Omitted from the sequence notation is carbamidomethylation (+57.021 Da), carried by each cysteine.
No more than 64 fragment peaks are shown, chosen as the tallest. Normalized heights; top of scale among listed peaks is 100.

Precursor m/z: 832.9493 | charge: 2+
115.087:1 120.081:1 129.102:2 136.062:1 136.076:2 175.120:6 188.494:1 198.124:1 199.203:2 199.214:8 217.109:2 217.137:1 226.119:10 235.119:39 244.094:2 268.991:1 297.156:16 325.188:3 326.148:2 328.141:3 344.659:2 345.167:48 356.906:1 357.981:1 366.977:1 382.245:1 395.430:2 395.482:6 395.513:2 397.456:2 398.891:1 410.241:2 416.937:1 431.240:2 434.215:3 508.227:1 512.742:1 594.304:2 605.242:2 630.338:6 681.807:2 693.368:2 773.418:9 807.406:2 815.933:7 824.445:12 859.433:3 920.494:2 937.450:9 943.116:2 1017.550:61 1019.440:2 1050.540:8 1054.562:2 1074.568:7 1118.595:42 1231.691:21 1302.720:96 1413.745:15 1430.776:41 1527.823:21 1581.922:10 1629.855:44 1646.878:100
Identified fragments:
m/z 175.120: y1+ +R
m/z 431.240: y4+ +AAN
m/z 594.304: y5+ +Y
m/z 693.368: y6+ +V
m/z 807.406: y7+ +N
m/z 920.494: y8+ +I
m/z 1017.550: y9+ +P
m/z 1118.595: y10+ +T
m/z 1231.691: y11+ +I
m/z 1302.720: y12+ +A
m/z 1430.776: y13+ +Q
m/z 1527.823: y14+ +P
m/z 235.119: b2+ +HP
m/z 434.215: b4+ +QA
m/z 1413.745: y13-NH3+
m/z 217.109: b2-H2O+
m/z 345.167: b3-H2O+
m/z 630.338: b6-H2O+
m/z 1054.562: b10-NH3+
m/z 824.445: prec-NH3++
m/z 198.124: PQ-CO internal
m/z 226.119: PQ internal
m/z 297.156: PQA internal
m/z 325.188: PIN internal
m/z 410.241: PQAI internal
m/z 136.076: immonium Y
Top hit: HPQAITPINVYAANR [almost certain]
Modifications: none | Molecular formula: C74H117N23O21 | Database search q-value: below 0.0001 | Precursor neutral mass: 1663.884 Da

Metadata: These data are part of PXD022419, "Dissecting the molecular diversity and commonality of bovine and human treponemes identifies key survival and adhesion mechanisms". The enzyme used for digestion was trypsin. Spectra from Q Exactive.